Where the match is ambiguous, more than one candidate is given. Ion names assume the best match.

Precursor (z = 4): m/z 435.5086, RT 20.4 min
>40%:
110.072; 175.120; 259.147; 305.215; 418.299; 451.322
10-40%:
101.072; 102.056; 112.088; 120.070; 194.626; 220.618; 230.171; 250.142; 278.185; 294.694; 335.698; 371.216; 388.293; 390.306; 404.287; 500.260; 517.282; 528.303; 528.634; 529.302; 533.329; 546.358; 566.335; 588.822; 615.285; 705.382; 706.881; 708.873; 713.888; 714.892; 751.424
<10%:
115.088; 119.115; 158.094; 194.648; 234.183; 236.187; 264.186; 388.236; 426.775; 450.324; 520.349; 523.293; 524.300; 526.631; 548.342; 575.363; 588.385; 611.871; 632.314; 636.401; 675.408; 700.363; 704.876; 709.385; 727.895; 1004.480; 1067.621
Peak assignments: 418.299 [b1] | 175.120 [y1] | 259.147 [y4²⁺] | 305.215 [cleaved tag] | 194.626 [y3²⁺] | 390.306 [a1] | 500.260 [y4-NH3] | 371.216 [y3-NH3] | 101.072 [immonium Q] | 250.142 [y4-H2O²⁺] | 102.056 [immonium E] | 112.088 [immonium R-NH3] | 517.282 [y4] | 615.285 [y5-NH3] | 588.822 [y7-NH3²⁺] | 546.358 [b2] | 611.871 [b5²⁺] | 675.408 [b3] | 632.314 [y5] | 158.094 [y1-NH3] | 524.300 [y6-NH3²⁺]
Sequence: (tmtpro)-LQEK(tmtpro)DEGRR [0.99]
Mods: a TMTpro tag on the N-terminus and a TMTpro tag on K4; Elemental formula: C61[13C]14H129N19[15N]4O23; Monoisotopic mass: 1737.9983 Da; Intensity explained: 43%; Bond coverage: 7 of 8; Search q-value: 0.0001; Precursor neutral mass: 1738.005 Da

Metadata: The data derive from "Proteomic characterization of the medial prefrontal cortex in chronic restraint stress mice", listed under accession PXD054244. The sample analysed here came from Mus musculus. Recorded for this sample: material: medial prefrontal cortex. Proteolysis: trypsin. Instrument used: Orbitrap Fusion Lumos.